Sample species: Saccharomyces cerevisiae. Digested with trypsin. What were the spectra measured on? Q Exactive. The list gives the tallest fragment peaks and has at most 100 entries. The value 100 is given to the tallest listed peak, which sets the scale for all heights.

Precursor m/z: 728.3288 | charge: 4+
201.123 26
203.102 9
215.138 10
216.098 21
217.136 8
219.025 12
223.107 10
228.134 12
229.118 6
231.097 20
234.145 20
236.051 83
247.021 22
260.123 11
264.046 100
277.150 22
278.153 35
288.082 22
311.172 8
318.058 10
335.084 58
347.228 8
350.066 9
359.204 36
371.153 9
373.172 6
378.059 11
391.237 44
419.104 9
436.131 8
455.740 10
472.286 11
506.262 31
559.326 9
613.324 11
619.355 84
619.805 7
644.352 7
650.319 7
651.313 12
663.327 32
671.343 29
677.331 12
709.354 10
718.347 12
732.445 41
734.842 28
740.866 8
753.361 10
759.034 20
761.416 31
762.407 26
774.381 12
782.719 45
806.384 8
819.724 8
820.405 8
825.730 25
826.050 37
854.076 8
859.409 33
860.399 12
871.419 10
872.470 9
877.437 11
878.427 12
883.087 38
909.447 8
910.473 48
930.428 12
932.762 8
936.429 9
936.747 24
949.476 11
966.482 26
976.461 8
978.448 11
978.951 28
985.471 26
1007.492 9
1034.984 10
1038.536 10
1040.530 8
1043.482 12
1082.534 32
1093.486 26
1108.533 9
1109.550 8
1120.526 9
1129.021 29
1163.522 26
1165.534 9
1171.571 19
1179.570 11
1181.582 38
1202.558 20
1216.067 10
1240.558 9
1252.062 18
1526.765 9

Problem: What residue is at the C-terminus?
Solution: Lysine (K).

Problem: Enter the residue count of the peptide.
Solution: Its length is 25 residues.

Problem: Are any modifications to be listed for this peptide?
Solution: Yes - methylthio (MMTS) blocking on C2.

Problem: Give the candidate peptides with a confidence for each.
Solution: NC[Methylthio]ATEAGFFAIRDDRDHINPDDLMK [high, 99%]

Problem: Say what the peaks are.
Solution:
278.153: y2+
391.237: y3+
506.262: y4+
718.347: y6+
1082.534: y9+
677.331: y11++
734.842: y12++
1109.550: y18++
759.034: y19+++
782.719: y20+++
825.730: y21+++
859.409: y22+++
883.087: y23+++
932.762: y24+++
264.046: b2+
335.084: b3+
436.131: b4+
247.021: b2-NH3+
318.058: b3-NH3+
419.104: b4-NH3+
236.051: a2+
373.172: int. ATEA

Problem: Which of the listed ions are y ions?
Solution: y2, y3, y4, y6, y9, y11, y12, y18, y19, y20, y21, y22, y23 and y24.

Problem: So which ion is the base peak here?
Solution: m/z 264.046 is assigned as b2+, that is, the first 2 residues (NC), charge 1+.

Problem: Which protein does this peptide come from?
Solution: 26S proteasome subunit RPT4 (RPT4, P53549), residues 393 to 417.

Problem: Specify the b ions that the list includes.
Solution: b2, b3 and b4.